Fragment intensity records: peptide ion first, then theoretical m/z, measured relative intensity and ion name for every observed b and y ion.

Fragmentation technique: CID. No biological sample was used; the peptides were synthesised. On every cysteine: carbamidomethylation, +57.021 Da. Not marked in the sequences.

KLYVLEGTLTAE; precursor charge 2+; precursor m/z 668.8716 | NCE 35
219.098	27	y2
242.186	5	b2
320.145	25	y3
373.726	8	b6^2
405.250	15	b3
433.229	18	y4
504.318	90	b4
509.303	5	b9^2
534.277	8	y5
559.826	25	b10^2
591.298	55	y6
595.345	62	b11^2
617.402	98	b5
720.341	55	y7
746.445	88	b6
803.466	8	b7
833.425	65	y8
904.514	22	b8
932.494	15	y9
1017.598	80	b9
1095.557	8	y10
1118.646	100	b10
1189.683	45	b11

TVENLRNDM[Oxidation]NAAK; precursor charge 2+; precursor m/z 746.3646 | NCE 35
550.265	78	y5
581.785	44	y10^2
637.793	44	b11^2
646.307	22	y11^2
665.292	22	y6
713.394	11	b6
942.464	100	b8
1274.579	33	b11
1345.616	33	b12

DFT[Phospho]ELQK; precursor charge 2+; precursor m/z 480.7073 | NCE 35
147.113	12	y1
263.103	35	b2
275.171	8	y2
388.255	11	y3
423.194	35	y6^2
444.117	9	b3
517.298	13	y4
573.159	7	b4
686.243	12	b5
698.312	100	y5
814.302	18	b6

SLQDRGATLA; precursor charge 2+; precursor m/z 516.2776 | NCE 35
201.123	5	b2
203.139	10	y2
304.187	9	y3
329.182	3	b3
375.224	2	y4
415.212	9	b8^2
416.220	30	y8^2
432.245	2	y5
444.209	4	b4
471.754	100	b9^2
472.762	4	y9^2
588.346	4	y6
600.310	6	b5
657.331	2	b6
703.373	11	y7
728.369	30	b7
829.416	41	b8
831.432	20	y8
942.500	2	b9

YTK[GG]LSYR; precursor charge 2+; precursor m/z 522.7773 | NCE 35
175.119	6	y1
265.118	22	b2
338.182	26	y2
354.190	2	b5^2
390.722	81	y5^2
425.214	78	y3
441.246	59	y6^2
507.256	41	b3
538.298	100	y4
620.340	28	b4
707.372	11	b5
780.436	100	y5
870.436	7	b6
881.484	10	y6

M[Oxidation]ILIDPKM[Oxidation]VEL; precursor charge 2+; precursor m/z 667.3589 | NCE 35
261.145	4	y2
374.211	10	b3
487.295	7	b4
537.299	3	y9^2
593.841	2	y10^2
601.812	28	b10^2
602.322	100	b5
635.343	7	y5
732.396	14	y6
847.423	9	y7
960.507	9	y8
974.505	2	b8
1073.591	9	y9
1202.616	2	b10

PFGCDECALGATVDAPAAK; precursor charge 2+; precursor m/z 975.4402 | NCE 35
302.150	2	b3
386.240	26	y4
422.232	1	y9^2
450.743	3	y10^2
457.277	41	y5
462.181	6	b4
542.803	3	y12^2
572.304	20	y6
577.208	30	b5
622.819	3	y13^2
671.372	14	y7
687.340	3	y14^2
706.250	16	b6
744.854	2	y15^2
772.420	33	y8
824.869	9	y16^2
843.457	17	y9
853.380	9	y17^2
866.281	16	b7
900.479	100	y10
926.914	17	y18^2
937.318	26	b8
1013.563	31	y11
1050.402	45	b9
1084.600	24	y12
1107.423	6	b10
1178.460	18	b11
1244.630	27	y13
1279.508	7	b12
1373.673	25	y14
1378.577	5	b13
1488.700	11	y15
1493.604	43	b14
1564.641	10	b15
1648.731	3	y16
1705.752	9	y17
1803.768	3	b18

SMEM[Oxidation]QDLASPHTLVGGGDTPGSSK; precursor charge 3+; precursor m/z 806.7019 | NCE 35
348.122	3	b3
475.251	9	y5
481.233	2	y11^2
495.158	5	b4
576.299	11	y6
588.299	1	y13^2
622.258	2	b11^2
623.216	5	b5
656.828	37	y14^2
672.782	3	b12^2
691.326	9	y7
705.355	47	y15^2
729.324	11	b13^2
738.243	8	b6
748.871	100	y16^2
778.858	16	b14^2
784.389	41	y17^2
835.879	4	b16^2
840.931	19	y18^2
851.327	6	b7
862.390	41	y10
864.390	6	b17^2
898.445	30	y19^2
922.365	28	b8
961.458	22	y11
962.474	30	y20^2
972.427	5	b19^2
1009.396	10	b9
1020.954	2	b20^2
1035.992	30	y21^2
1074.543	6	y12
1092.980	6	b22^2
1100.513	34	y22^2
1106.449	1	b10
1136.496	2	b23^2
1175.590	4	y13

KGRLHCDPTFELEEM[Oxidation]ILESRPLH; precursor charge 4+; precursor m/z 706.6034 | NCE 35
296.688	3	b5^2
305.177	4	y5^2
322.191	1	y8^3
366.214	7	y3
369.698	2	y6^2
376.703	4	b6^2
426.240	14	y7^2
434.216	63	b7^2
455.309	2	b4
482.782	5	y8^2
485.578	2	b12^3
522.315	5	y4
528.593	2	b13^3
533.267	5	b9^2
537.940	1	y13^3
556.300	4	y9^2
571.607	6	b14^3
592.368	7	b5
606.801	7	b10^2
609.347	21	y5
620.821	21	y10^2
652.996	41	y16^3
658.313	7	b16^3
671.322	17	b11^2
685.343	11	y11^2
691.338	88	y17^3
696.008	4	b17^3
727.864	13	b12^2
738.389	32	y6
739.022	19	b18^3
741.885	4	y12^2
744.682	3	y18^3
752.398	1	b6
768.033	2	b19^3
790.368	4	y19^3
792.385	19	b13^2
806.406	7	y13^2
820.067	28	b20^3
828.063	2	y20^3
851.473	26	y7
852.418	13	b21^3
856.907	19	b14^2
867.425	23	b7
879.940	11	y14^2
890.112	47	b22^3
899.104	11	y22^3
930.464	39	y15^2
964.557	8	y8
978.990	100	y16^2
986.966	26	b16^2
1036.504	1	y17^2
1043.508	6	b17^2
1108.030	3	b18^2
1111.593	1	y9
1240.635	1	y10
1241.591	1	y20^2

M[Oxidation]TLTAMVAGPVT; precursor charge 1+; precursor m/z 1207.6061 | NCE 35
373.208	3	y4
444.245	1	y5
534.259	2	b5
543.314	17	y6
665.300	14	b6
674.354	15	y7
745.391	12	y8
764.368	43	b7
835.405	47	b8
846.439	12	y9
892.427	69	b9
959.523	2	y10
989.479	13	b10
1060.571	5	y11
1088.548	100	b11

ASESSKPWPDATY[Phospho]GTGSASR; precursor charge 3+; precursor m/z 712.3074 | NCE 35
262.151	5	y2
288.119	3	b3
295.643	1	b6^2
333.188	5	y3
375.151	3	b4
420.220	14	y4
439.674	3	y8^2
462.183	9	b5
477.242	38	y5
485.735	6	b9^2
490.198	37	y9^2
525.716	17	y10^2
543.249	4	b10^2
578.289	24	y6
578.767	6	b11^2
583.230	1	y11^2
590.278	25	b6
629.291	20	b12^2
631.756	100	y12^2
635.311	88	y7
687.331	4	b7
724.796	4	y13^2
750.806	26	b13^2
773.322	69	y14^2
779.317	10	b14^2
829.840	22	b15^2
837.370	22	y15^2
858.351	8	b16^2
873.410	64	b8
878.340	32	y8
880.886	29	y16^2
901.867	7	b17^2
924.402	62	y17^2
937.386	5	b18^2
970.463	13	b9
979.388	30	y9
980.902	4	b19^2
988.923	21	y18^2
1032.439	4	y19^2
1050.425	5	y10
1085.490	16	b10
1156.527	22	b11
1165.452	5	y11
1257.575	2	b12
1262.505	1	y12

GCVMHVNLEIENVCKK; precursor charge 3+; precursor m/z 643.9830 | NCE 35
218.059	8	b2
275.208	2	y2
317.128	8	b3
324.679	5	y5^2
342.651	1	b6^2
389.200	4	y6^2
399.673	1	b7^2
435.238	9	y3
445.742	18	y7^2
448.168	4	b4
456.215	5	b8^2
510.263	6	y8^2
520.736	5	b9^2
534.307	6	y4
566.805	4	y9^2
577.278	8	b10^2
585.227	9	b5
623.827	13	y10^2
648.350	6	y5
673.361	22	y11^2
684.296	7	b6
698.821	4	b12^2
741.890	67	y12^2
748.355	4	b13^2
777.392	29	y6
798.339	13	b7
807.411	100	y13^2
828.371	4	b14^2
856.945	78	y14^2
890.476	23	y7
892.418	7	b15^2
911.423	10	b8
1019.519	6	y8
1040.465	23	b9
1132.603	2	y9
1153.549	3	b10
1246.646	4	y10
1282.592	2	b11
1345.714	1	y11

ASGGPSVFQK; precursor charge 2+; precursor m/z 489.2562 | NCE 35
147.113	10	y1
159.076	14	b2
216.098	2	b3
273.119	22	b4
275.171	9	y2
353.200	32	y6^2
370.172	2	b5
381.711	8	y7^2
410.222	81	y8^2
422.240	56	y3
453.738	42	y9^2
457.204	14	b6
521.308	15	y4
556.273	17	b7
608.340	8	y5
703.341	9	b8
705.393	86	y6
762.414	26	y7
819.436	100	y8
831.400	34	b9
906.468	4	y9